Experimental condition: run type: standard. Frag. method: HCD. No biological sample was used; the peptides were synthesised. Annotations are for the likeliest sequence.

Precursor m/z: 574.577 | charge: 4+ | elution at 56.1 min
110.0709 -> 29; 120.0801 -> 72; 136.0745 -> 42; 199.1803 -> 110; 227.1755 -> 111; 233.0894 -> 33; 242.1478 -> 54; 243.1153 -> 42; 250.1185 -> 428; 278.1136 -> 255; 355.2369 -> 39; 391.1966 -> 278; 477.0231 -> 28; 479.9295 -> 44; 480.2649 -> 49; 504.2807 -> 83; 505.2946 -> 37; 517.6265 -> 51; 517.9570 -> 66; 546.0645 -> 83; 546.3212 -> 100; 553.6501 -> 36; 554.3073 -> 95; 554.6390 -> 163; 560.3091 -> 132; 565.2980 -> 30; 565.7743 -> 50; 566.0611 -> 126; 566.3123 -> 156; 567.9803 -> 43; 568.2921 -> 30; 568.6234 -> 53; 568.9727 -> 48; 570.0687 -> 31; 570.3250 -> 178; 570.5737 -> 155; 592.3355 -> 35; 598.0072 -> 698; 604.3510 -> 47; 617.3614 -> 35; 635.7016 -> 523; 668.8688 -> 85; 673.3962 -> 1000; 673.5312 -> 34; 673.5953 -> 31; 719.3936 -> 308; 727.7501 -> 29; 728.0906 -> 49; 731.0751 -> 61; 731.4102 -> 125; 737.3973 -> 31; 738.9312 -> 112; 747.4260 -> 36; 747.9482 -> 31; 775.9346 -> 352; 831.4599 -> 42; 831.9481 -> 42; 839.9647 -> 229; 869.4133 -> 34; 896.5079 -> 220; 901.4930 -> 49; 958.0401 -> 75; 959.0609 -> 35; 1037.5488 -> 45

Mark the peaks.
| m/z | ion |
|---|---|
| 110.0709 | Imm-H |
| 136.0745 | Imm-Y |
| 199.1803 | LI-CO internal |
| 227.1755 | LI internal |
| 242.1478 | IQ internal |
| 250.1185 | a(2) |
| 278.1136 | b(2) |
| 391.1966 | b(3) |
| 479.9295 | y(12)^3 |
| 480.2649 | y(12)^3 iso1 |
| 504.2807 | b(4) |
| 517.6265 | y(13)^3 |
| 517.9570 | y(13)^3 iso1 |
| 546.0645 | y(18)^4 |
| 560.3091 | y(14)^3 |
| 570.0687 | prec-H2O^4 |
| 598.0072 | y(15)^3 |
| 604.3510 | y(10)^2 |
| 617.3614 | b(5) |
| 635.7016 | y(16)^3 |
| 668.8688 | y(11)^2 |
| 673.3962 | y(17)^3 |
| 719.3936 | y(12)^2 |
| 727.7501 | y(18)^3 |
| 728.0906 | y(18)^3 iso1 |
| 775.9346 | y(13)^2 |
| 839.9647 | y(14)^2 |
| 896.5079 | y(15)^2 |

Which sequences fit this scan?
NYLIIQITEVQHAIDQLKR
Confidence: very strong